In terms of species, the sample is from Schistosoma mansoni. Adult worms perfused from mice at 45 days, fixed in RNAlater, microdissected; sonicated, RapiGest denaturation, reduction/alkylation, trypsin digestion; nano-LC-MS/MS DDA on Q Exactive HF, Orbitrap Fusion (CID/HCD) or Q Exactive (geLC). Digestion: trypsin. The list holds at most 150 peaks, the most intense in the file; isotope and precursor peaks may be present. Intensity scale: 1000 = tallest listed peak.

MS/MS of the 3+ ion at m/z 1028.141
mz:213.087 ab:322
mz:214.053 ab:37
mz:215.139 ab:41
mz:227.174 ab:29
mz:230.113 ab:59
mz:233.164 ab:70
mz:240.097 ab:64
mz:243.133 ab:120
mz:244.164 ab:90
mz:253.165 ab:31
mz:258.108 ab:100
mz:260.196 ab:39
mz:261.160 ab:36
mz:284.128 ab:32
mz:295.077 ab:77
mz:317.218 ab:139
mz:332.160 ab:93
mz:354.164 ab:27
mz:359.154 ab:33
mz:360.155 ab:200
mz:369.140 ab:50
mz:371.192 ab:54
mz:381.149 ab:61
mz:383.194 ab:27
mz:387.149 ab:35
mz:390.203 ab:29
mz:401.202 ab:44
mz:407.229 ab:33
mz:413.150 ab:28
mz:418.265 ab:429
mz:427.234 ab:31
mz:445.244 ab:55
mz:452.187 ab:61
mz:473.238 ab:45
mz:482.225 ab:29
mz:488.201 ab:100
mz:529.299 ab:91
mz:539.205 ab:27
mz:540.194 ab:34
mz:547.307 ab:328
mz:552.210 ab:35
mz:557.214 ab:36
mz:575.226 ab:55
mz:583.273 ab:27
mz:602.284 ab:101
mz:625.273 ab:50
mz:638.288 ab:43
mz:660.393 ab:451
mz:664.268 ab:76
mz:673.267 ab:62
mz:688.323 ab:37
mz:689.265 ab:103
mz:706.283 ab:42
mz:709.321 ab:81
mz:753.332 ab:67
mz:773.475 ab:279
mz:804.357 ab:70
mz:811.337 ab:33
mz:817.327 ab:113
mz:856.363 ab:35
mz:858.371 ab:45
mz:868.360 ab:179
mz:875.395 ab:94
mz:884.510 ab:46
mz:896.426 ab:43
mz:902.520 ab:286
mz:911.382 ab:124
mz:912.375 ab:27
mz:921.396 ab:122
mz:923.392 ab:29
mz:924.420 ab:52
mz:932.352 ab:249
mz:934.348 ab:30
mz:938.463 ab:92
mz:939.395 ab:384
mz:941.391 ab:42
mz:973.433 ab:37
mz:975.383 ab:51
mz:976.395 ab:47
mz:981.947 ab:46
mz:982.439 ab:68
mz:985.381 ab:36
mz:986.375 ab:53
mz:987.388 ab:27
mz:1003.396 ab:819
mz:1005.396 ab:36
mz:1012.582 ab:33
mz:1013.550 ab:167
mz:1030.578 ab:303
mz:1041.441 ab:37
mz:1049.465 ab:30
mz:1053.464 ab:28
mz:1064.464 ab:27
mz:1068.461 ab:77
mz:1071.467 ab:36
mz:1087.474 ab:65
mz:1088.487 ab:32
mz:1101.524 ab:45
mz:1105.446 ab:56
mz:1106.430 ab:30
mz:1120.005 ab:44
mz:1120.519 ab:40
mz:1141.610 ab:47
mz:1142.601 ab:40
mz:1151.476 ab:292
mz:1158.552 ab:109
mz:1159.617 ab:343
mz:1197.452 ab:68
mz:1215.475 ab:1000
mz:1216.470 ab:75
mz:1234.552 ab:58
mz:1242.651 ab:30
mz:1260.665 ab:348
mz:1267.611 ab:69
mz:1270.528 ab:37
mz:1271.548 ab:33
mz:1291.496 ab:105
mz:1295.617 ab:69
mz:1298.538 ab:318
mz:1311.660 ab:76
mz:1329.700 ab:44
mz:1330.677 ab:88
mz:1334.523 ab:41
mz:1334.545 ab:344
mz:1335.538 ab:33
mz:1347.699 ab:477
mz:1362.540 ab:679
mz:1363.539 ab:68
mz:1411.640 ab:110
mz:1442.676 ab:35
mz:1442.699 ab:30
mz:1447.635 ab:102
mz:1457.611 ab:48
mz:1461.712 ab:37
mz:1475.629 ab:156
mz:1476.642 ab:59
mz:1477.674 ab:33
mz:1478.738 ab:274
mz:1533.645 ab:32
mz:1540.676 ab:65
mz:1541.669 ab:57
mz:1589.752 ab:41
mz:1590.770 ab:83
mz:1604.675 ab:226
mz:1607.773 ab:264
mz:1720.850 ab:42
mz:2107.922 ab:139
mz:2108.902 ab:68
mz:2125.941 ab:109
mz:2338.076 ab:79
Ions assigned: y2 +IK = 260.20, y3 +G = 317.22, y4 +T = 418.27, y5 +E = 547.31, y6 +L = 660.39, y7 +I = 773.48, y8 +E = 902.52, y9 +Q = 1030.58, y10 +E = 1159.62, y11 +T = 1260.67, y12 +S = 1347.70, y13 +M = 1478.74, y14 +E = 1607.77, y15 +I = 1720.85, b2 +M[Oxidation]M[Oxidation] = 295.08, b5 +SGI = 552.21, b7 +HQ = 817.33, b8 +D = 932.35, b9 +A = 1003.40, b11 +PD = 1215.48, b12 +F = 1362.54, b13 +I = 1475.63, b14 +E = 1604.68, b15^2 +M = 868.36, y5-18 = 529.30, y8-18 = 884.51, y9-17 = 1013.55, y10-18 = 1141.61, y11-18 = 1242.65, y12-17 = 1330.68, y13-17 = 1461.71, b6-64 = 625.27, b7-64 = 753.33, b9-64 = 939.40, b9-18 = 985.38, b9-17 = 986.38, b11-64 = 1151.48, b11-18 = 1197.45, b12-64 = 1298.54, b12-17^2 = 673.27, b13-18 = 1457.61, b14-64 = 1540.68, a12 = 1334.55, a13 = 1447.64, int(PD) = 213.09, int(IE-28) = 215.14, int(IL) = 227.17, int(EQ-28) = 230.11, int(FI-28) = 233.16, int(EQ-18) = 240.10, int(IE) = 243.13, int(EQ) = 258.11, int(FI) = 261.16, int(TEQ) = 359.15, int(PDF) = 360.16, int(EQE-18) = 369.14, int(QEI) = 371.19, int(HQD) = 381.15, int(EQE) = 387.15, int(FIE) = 390.20, int(LETG) = 401.20, int(HQDA) = 452.19, int(PDFI) = 473.24, int(TEQE) = 488.20, int(PDFIE) = 602.28, b11 isotope = 1216.47, a12 isotope = 1335.54, b12 isotope = 1363.54, b13 isotope = 1476.64, b14-64 isotope = 1541.67
Peptide candidates:
* M[Oxidation]M[Oxidation]SGIHQDAPDFIEMSTEQEILETGIK | 0.99
Modified residues: oxidation on M1 and oxidation on M2; Calculated monoisotopic mass: 3081.3981 Da; Matched intensity: 74%; Cleavages seen: 20 of 26; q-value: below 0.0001; Observed mass: 3081.401 Da; Order taken from the database: S3-I5, H6-Q7, P10-D11, I26-K27